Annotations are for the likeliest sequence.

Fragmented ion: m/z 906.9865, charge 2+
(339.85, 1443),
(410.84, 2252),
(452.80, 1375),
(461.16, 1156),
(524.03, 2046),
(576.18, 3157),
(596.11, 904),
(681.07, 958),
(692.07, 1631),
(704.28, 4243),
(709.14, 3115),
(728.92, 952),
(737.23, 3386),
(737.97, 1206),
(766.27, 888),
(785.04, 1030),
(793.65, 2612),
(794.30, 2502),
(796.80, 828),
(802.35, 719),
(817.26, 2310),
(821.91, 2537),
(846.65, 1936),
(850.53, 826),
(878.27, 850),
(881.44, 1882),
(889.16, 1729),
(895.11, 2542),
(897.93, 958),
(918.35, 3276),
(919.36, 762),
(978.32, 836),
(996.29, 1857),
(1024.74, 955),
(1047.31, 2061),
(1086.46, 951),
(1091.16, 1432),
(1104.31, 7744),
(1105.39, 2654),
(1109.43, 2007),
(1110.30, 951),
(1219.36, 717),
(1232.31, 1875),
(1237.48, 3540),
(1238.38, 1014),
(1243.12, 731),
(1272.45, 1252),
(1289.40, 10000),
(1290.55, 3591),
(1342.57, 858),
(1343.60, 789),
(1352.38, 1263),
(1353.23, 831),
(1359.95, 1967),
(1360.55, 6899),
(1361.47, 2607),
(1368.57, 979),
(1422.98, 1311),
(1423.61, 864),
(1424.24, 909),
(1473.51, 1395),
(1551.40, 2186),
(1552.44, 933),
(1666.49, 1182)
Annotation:
| m/z | ion |
|---|---|
| 461.16 | y4 |
| 576.18 | y5 +D |
| 704.28 | y6 +Q |
| 817.26 | y7 +L |
| 918.35 | y8 +T |
| 1047.31 | y9 +E |
| 1104.31 | y10 +G |
| 1232.31 | y11 +Q |
| 1289.40 | y12 +G |
| 1360.55 | y13 +A |
| 1473.51 | y14 +I |
| 737.23 | y14^2 |
| 793.65 | y15^2 +L |
| 850.53 | y16^2 +L |
| 339.85 | b3 +ILL |
| 709.14 | b7 |
| 766.27 | b8 +G |
| 996.29 | b10 +ET |
| 1109.43 | b11 +L |
| 1237.48 | b12 +Q |
| 1352.38 | b13 +D |
| 1423.61 | b14 +A |
| 1666.49 | b16 +QD |
| 1272.45 | y12-NH3 |
| 692.07 | b7-NH3 |
| 878.27 | b9-NH3 |
| 978.32 | b10-H2O |
| 1219.36 | b12-H2O |
| 524.03 | b5 or y9^2 |
| 897.93 | p-H2O^2 |
| 919.36 | y8 iso1 |
| 1105.39 | y10 iso1 |
| 1110.30 | b11 iso1 |
| 1238.38 | b12 iso1 |
| 1290.55 | y12 iso1 |
| 1353.23 | b13 iso1 |
| 1361.47 | y13 iso1 |
Assignment: ILLIAGQGETLQDAQDK
Probability correct: 99%
Modified residues: none | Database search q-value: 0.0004 | Taxon: Trichococcus patagoniensis | Observed mass: 1811.958 Da | Residues whose order the peaks leave open: Q15-D16

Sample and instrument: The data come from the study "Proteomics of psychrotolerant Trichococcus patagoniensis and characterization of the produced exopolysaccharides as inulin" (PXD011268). The sample comes from Trichococcus patagoniensis. Sample details: strain: DSM 18806T; material: cells; treatment: growth at 30 °C; extract: French press lysate, in-gel tryptic digest; fraction: gel slice b. The digest was prepared with trypsin. How were the spectra acquired? On LTQ Orbitrap, using CID. Expect fragment mass errors of up to 0.5 m/z.